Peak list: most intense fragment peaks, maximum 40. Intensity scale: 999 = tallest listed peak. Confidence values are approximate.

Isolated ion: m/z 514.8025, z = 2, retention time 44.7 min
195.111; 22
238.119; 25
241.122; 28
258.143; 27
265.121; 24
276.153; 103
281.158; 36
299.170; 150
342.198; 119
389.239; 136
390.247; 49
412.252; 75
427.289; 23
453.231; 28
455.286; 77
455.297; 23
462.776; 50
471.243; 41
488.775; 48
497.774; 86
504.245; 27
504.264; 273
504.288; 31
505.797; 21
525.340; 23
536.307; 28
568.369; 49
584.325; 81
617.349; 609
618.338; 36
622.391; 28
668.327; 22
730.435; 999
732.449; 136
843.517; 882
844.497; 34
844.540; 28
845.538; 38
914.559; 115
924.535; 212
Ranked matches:
#1 NALLIDIEK 99%
Mods: none; Chemical formula: C46H81N11O15; Precursor error: -0.9 ppm; Cleavages seen: 7 of 8; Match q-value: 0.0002; Organism: Candidatus Lokiarchaeum
Assignments:
195.111; 22 "?"
238.119; 25 "?"
241.122; 28 "?"
258.143; 27 "y2-H2O+"
265.121; 24 "?"
276.153; 103 "y2+"
281.158; 36 "b3-H2O+"
299.170; 150 "b3+"
342.198; 119 "?"
389.239; 136 "y3+"
390.247; 49 "?"
412.252; 75 "b4+"
427.289; 23 "?"
453.231; 28 "?"
455.286; 77 "int(LLID)"
455.297; 23 "?"
462.776; 50 "?"
471.243; 41 "int(IDIE)"
488.775; 48 "?"
497.774; 86 "?"
504.245; 27 "?"
504.264; 273 "y4+"
504.288; 31 "?"
505.797; 21 "precursor-H2O++"
525.340; 23 "b5+"
536.307; 28 "?"
568.369; 49 "?"
584.325; 81 "?"
617.349; 609 "y5+"
618.338; 36 "?"
622.391; 28 "?"
668.327; 22 "?"
730.435; 999 "y6+"
732.449; 136 "?"
843.517; 882 "y7+"
844.497; 34 "?"
844.540; 28 "?"
845.538; 38 "?"
914.559; 115 "y8+"
924.535; 212 "?"

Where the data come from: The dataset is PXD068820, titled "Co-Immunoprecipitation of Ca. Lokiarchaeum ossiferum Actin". Taxon: Candidatus Lokiarchaeum ossiferum. Mild formaldehyde crosslinking, detergent lysis, anti-Lokiactin or IgG magnetic-bead IP; on-bead LysC/trypsin digestion, C18 StageTips; nanoLC (Aurora C18, 60 min gradient) on timsTOF HT in DDA-PASEF mode; FragPipe label-free quantification. Sample conditions: material: formaldehyde-crosslinked cell lysate; treatment: anti-Lokiactin antibody pull-down; extract: immunoprecipitation, on-bead digest. The protease used was trypsin. Mass spectrometer: timsTOF HT.